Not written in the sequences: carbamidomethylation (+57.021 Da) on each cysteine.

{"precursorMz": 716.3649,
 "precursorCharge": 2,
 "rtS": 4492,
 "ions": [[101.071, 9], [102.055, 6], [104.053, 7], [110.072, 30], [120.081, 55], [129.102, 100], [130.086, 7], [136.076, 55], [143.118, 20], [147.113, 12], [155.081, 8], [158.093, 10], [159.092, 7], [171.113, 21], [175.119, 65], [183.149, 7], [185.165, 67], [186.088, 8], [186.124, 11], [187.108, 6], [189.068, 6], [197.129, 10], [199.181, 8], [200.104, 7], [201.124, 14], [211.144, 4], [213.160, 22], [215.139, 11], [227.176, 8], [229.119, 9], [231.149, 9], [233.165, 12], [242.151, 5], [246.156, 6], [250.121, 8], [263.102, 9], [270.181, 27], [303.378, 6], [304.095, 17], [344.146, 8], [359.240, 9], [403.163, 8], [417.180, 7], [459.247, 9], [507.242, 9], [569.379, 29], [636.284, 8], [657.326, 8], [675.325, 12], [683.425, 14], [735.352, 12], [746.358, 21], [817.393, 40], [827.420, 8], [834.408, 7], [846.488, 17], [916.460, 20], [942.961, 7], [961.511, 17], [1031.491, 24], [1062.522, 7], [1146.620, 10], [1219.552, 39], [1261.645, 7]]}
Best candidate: GLAQDLVVEASDSK
Confidence: 0.90
Mods: none | Molecular formula: C60H102N16O24 | Error: -7.0 ppm | Intensity explained: 24% | Observed mass: 1430.715 Da | Order taken from the database: G1-L2, D5-V7, A10-S13
What each peak is: y1 at 147.113, y5 at 507.242, y6 at 636.284, y7 at 735.352, y10 at 1062.522, b2 at 171.113, b3 at 242.151, y1-H2O at 129.102, y1-NH3 at 130.086, y8-NH3 at 817.393, a2 at 143.118, immonium Q at 101.071, immonium E at 102.055
Likely co-fragmented peptide: KFFDANYDGKDYNPLLAR (3+), giving y1 at 175.119, y2 at 246.156, y3 at 359.240, y5 at 569.379, y6 at 683.425, y7 at 846.488, y8 at 961.511, y10 at 1146.620

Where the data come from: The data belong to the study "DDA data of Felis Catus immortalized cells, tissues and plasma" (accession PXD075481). Origin (species): Felis catus. Tissue homogenized in 8 M urea, reduced (TCEP), alkylated (iodoacetamide), trypsin digested, C18 cleaned; nanoLC DDA on Q Exactive HF, mostly 4 h gradients, three replicate runs per tissue. The sample: material: brain tissue; health: healthy. Digest: trypsin. Run on Q Exactive HF, fragmented with HCD.